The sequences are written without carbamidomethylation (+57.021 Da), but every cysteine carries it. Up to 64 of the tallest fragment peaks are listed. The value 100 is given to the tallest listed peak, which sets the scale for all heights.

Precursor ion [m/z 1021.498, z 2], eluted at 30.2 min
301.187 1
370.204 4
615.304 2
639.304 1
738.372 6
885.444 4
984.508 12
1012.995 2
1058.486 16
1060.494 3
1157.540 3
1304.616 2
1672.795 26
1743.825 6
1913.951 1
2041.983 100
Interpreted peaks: y3+ at 301.187 | y11+ at 1058.486 | y12+ at 1157.540 | y13+ at 1304.616 | y17+ at 1672.795 | y18+ at 1743.825 | y20+ at 1913.951 | b5+ at 370.204 | b8+ at 639.304 | b9+ at 738.372 | b10+ at 885.444 | b11+ at 984.508 | precursor-NH3++ at 1012.995 | precursor+ at 2041.983
Top candidate: AGAVAPGDVFVPAGNTGMEPGK, good
Formula: C89H140N24O29S
Calculated monoisotopic mass: 2040.9939 Da
Share of listed intensity explained: 98%
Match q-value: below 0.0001
From protein: 60S acidic ribosomal protein P0 (PDIGIT_LOCUS5201, A0A9W4XTE7)
Taxon: Periconia digitata
Observed mass: 2040.981 Da

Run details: The analysed material came from Periconia digitata. Sample details: strain: Y3 (CNCM I-4278); material: mycelium. Enzyme used for proteolysis: trypsin. The experiment used timsTOF Pro as its mass spectrometer.